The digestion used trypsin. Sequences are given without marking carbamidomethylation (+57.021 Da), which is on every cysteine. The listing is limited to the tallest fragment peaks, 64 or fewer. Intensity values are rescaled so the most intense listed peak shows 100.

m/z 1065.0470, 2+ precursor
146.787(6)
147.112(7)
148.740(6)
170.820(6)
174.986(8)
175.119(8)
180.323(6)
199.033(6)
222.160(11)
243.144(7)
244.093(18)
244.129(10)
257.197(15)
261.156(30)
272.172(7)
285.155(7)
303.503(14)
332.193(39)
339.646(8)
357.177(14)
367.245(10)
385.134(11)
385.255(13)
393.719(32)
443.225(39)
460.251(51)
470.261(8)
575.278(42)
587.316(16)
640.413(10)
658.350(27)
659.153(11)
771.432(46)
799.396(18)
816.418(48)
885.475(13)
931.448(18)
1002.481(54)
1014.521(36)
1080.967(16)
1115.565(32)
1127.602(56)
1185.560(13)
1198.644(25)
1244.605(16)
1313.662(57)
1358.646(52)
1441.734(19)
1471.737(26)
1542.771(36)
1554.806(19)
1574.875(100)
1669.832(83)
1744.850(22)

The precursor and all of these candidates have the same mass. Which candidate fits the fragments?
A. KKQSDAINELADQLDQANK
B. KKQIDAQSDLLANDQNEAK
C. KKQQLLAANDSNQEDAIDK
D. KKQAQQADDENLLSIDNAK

A.

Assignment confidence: 99%
Matched peaks: 147.112 (y1) | 261.156 (y2) | 332.193 (y3) | 460.251 (y4) | 575.278 (y5) | 816.418 (y7) | 931.448 (y8) | 1002.481 (y9) | 1115.565 (y10) | 1244.605 (y11) | 1358.646 (y12) | 1471.737 (y13) | 1542.771 (y14) | 1744.850 (y16) | 257.197 (b2) | 385.255 (b3) | 587.316 (b5) | 658.350 (b6) | 771.432 (b7) | 885.475 (b8) | 1014.521 (b9) | 1127.602 (b10) | 1198.644 (b11) | 1313.662 (b12) | 1441.734 (b13) | 1554.806 (b14) | 1669.832 (b15) | 243.144 (y2-H2O) | 244.129 (y2-NH3) | 443.225 (y4-NH3) | 799.396 (y7-NH3) | 367.245 (b3-H2O) | 244.093 (internal NE) | 357.177 (internal INE) | 470.261 (internal INEL)